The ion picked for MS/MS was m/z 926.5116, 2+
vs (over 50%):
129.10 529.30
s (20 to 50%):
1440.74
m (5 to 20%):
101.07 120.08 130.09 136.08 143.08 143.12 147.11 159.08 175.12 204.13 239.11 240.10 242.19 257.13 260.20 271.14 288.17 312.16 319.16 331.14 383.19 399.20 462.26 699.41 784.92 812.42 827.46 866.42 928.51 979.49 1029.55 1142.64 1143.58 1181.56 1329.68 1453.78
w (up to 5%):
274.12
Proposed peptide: LGIKPSINYYQISDIK
ID confidence: 90%
Modifications: none | Elemental formula: C86H138N20O25 | Calculated mass: 1851.0142 Da | Mass error: -3.0 ppm | Explained intensity: 48% | Backbone bonds with an ion: 6 of 15 | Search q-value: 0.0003 | Protein match: Ribonuclease T2 (RNASET2, F6XNT7) | Location: 112-127 | Neutral mass: 1851.009 Da
Assigned peaks:
- 101.07: Imm-Q
- 129.10: y1-H2O
- 130.09: y1-NH3
- 136.08: Imm-Y
- 143.12: a2
- 147.11: y1
- 242.19: y2-H2O
- 260.20: y2
- 462.26: y4
- 784.92: y13^2
- 1143.58: y9
- 1440.74: y12

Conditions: Sample: Equus caballus. Conditions of this sample: material: embryo (conceptus). Proteolytic enzyme: trypsin. Spectra were recorded on Q Exactive HF using HCD fragmentation.